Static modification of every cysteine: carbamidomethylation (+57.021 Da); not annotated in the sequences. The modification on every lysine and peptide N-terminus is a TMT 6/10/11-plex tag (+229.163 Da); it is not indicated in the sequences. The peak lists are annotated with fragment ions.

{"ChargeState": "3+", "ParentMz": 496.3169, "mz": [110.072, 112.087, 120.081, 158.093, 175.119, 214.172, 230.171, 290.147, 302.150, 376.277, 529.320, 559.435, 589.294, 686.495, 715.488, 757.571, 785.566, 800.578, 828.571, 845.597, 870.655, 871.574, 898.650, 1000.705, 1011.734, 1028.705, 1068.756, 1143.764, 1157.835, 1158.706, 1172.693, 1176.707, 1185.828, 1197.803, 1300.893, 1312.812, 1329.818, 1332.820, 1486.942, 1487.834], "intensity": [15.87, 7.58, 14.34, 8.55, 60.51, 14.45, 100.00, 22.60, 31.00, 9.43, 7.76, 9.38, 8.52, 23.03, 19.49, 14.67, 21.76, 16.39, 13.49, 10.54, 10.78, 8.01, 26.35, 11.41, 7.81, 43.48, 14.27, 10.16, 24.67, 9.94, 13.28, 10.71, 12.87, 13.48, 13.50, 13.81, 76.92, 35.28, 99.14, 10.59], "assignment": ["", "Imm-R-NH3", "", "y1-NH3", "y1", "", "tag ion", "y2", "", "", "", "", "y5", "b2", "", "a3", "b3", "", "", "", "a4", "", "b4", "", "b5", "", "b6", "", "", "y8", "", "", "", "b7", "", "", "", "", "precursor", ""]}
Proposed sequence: VKVILGEDR
Chance of being right: 0.99
Modified residues: only the fixed ones
Molecular formula: C61[13C]8H121N15[15N]2O18
Precursor error: +0.3 ppm
Explained intensity: 50%
Protein: Transcription elongation factor SPT5 (SUPT5H, O00267)
Position in protein: 1041-1049

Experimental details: Species of origin: Homo sapiens. The peptides come from proteins digested with trypsin. Mass spectrometer used: Q Exactive HF-X. Peaks come from MaxQuant's processed lists, in which most multiply charged fragments are given as 1+.